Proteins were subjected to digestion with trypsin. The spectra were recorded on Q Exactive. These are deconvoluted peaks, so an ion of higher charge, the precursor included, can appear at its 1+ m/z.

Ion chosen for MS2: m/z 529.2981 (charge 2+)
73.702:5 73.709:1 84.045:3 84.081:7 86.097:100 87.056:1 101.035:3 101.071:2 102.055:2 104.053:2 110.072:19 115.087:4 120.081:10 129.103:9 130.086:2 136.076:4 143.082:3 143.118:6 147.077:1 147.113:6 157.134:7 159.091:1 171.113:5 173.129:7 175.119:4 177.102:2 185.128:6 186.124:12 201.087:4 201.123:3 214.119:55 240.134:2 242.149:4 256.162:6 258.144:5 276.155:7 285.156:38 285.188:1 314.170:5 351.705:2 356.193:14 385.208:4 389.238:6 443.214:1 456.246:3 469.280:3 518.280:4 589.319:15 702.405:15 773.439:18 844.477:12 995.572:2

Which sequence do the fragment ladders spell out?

The precursor at m/z 529.2981 with charge 2+ has a neutral mass of 1056.582 Da.

For the y series, read from the C-terminus and start from water plus a proton (19.018):
y1 147.113: +128.095 = K
y2 276.155: +129.042 = E
y3 389.238: +113.083 = L/I
y4 518.280: +129.042 = E
y5 589.319: +71.039 = A
y6 702.405: +113.086 = L/I
y7 773.439: +71.034 = A
y8 844.477: +71.038 = A
Delta (MH+ - last y): 213.11 = maybe G + R, or N + V; order not shown

b series, read from the N-terminus, starting from a proton (1.007):
b1 101.035: +100.028 = G with the terminal +43.01
b2 214.119: +113.084 = L/I
b3 285.156: +71.037 = A
b4 356.193: +71.037 = A
b5 469.280: +113.087 = L/I

Peptide match [+43.0058]-GLAAIAEIEK; calc. mass 1056.582 Da. Caveat: nothing in these steps tells L from I.

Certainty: fairly high, 90%
Fragment assignments:
imm E-H2O	84.045
imm K-NH3	84.081
imm L/I	86.097
b1	101.035
imm E	102.055
int AA-CO	115.087
y1-H2O	129.103
y1-NH3	130.086
int AA	143.082
y1	147.113
int LA-CO	157.134
int LA	185.128
a2	186.124
int AE	201.087
b2	214.119
y2-H2O	258.144
y2	276.155
b3	285.156
int IAE	314.170
y6^2	351.705
b4	356.193
int AIAE	385.208
y3	389.238
int AEIE	443.214
b5	469.280
y4	518.280
y5	589.319
y6	702.405
y7	773.439
y8	844.477